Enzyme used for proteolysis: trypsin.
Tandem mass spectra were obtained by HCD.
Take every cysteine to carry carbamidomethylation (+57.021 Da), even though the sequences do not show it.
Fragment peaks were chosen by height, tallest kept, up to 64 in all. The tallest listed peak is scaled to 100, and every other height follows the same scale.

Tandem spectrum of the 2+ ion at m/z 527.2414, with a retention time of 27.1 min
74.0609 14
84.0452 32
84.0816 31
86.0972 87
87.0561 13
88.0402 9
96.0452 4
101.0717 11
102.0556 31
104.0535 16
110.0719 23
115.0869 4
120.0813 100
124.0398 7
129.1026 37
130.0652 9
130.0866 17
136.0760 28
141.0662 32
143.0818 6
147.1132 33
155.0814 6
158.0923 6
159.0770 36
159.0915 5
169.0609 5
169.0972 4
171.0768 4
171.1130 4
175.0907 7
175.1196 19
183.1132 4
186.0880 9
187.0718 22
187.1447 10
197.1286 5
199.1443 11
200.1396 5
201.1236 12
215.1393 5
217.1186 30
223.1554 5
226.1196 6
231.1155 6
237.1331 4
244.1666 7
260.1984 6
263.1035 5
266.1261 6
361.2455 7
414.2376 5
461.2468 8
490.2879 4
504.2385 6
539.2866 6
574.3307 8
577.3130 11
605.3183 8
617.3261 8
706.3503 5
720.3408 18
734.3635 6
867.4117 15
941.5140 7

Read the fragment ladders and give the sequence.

Given a precursor m/z of 527.2414 and a charge of 2+, the neutral mass equals 1052.468 Da.

y series, reading in from the C-terminus, initial value water plus a proton (19.018):
y1 147.1132: +128.0954 = K
y2 260.1984: +113.0852 = L/I
y3 361.2455: +101.0471 = T
y4 490.2879: +129.0424 = E
y5 605.3183: +115.0304 = D
y6 720.3408: +115.0225 = D
y7 867.4117: +147.0709 = F
Taking the last y ion from MH+ leaves 186.06 = a gap consistent with W, or A + D, or E + G

So far the sequence reads <186.06>FDDETLK, with masses in place of the unread parts. Any L could be I.

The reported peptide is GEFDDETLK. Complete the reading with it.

- GE: calculated 186.064, observed 186.06
The whole peptide comes to 1052.466 Da, against 1052.468 measured.

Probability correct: 99%
Marked peaks: {"74.0609": "T immonium", "84.0452": "E-H2O immonium", "84.0816": "K-NH3 immonium", "86.0972": "L/I immonium", "88.0402": "D immonium", "102.0556": "E immonium", "120.0813": "F immonium", "129.1026": "y1-H2O", "130.0866": "y1-NH3", "147.1132": "y1", "159.0770": "a2", "169.0609": "b2-H2O", "187.0718": "b2", "237.1331": "y4-NH3²⁺", "260.1984": "y2", "361.2455": "y3", "490.2879": "y4", "605.3183": "y5", "720.3408": "y6", "867.4117": "y7"}